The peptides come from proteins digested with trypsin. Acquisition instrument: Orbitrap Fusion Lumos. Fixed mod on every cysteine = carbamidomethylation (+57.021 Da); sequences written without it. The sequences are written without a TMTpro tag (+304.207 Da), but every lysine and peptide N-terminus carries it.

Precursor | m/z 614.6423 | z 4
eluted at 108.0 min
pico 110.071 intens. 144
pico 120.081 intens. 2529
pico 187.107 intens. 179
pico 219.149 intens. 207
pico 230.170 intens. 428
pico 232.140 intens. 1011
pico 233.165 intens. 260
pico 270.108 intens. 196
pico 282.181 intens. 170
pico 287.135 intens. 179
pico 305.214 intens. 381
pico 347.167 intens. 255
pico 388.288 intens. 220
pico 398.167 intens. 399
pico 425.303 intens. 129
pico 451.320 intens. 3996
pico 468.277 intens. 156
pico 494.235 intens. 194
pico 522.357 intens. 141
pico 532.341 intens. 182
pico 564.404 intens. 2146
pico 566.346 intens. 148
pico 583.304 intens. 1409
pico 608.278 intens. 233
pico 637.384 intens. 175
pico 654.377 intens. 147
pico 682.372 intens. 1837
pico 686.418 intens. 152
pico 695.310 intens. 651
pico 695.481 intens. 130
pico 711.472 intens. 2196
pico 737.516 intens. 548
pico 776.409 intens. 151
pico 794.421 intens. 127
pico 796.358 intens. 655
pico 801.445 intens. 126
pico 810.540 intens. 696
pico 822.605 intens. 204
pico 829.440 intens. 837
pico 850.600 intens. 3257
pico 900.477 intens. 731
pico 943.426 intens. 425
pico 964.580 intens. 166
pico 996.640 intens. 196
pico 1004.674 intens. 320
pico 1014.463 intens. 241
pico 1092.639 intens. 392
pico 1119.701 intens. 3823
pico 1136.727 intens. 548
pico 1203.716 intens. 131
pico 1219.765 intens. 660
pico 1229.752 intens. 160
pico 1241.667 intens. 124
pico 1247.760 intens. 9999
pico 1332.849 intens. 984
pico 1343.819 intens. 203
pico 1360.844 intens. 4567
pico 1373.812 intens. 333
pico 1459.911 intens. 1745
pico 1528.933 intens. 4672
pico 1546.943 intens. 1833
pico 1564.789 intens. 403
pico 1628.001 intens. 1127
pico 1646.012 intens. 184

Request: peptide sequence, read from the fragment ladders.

In neutral form, the 4+ precursor at m/z 614.6423 has a mass of 2454.540 Da.

y ladder as read from the C-terminus, with water plus a proton (19.018) as the base:
y1 451.320: +432.302 = K(+304.21)
y2 564.404: +113.084 = L/I
y3 711.472: +147.068 = F
y4 810.540: +99.068 = V
y6 996.640: +186.100 = a gap that could be S + V
Beyond the last y ion, up to the whole peptide (MH+): 1458.91 = an open gap

Series: b; read from: N-terminus; start: a proton (1.007):
b1 737.516: +736.509 = K(+304.21) with the terminal +304.21
b2 850.600: +113.084 = L/I
b4 1004.674: +154.074 = a gap that could be G + P
b5 1119.701: +115.027 = D
b6 1247.760: +128.059 = Q
b7 1360.844: +113.084 = L/I
b8 1459.911: +99.067 = V
b9 1546.943: +87.032 = S
b10 1646.012: +99.069 = V

Partial sequence: KL[gap 154.074]DQLVSVVFLK. Read L as L or I.

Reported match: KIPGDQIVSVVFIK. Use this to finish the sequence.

Gap 154.074 -> PG (154.074)
The whole peptide comes to 2454.540 Da, against 2454.540 measured.

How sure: 0.99
Labelled peaks:
y1 +K 451.320
y2 +I 564.404
y3 +F 711.472
y4 +V 810.540
y6 +SV 996.640
b1 +K 737.516
b2 +I 850.600
b4 +PG 1004.674
b5 +D 1119.701
b6 +Q 1247.760
b7 +I 1360.844
b8 +V 1459.911
b9 +S 1546.943
b10 +V 1646.012
b6-H2O 1229.752
b7-NH3 1343.819
b9-H2O 1528.933
b10-H2O 1628.001
a2 822.605
a6 1219.765
a7 1332.849
int. VS 187.107
int. PGD 270.108
int. PGDQ 398.167
imm(F) 120.081
tag ion 305.214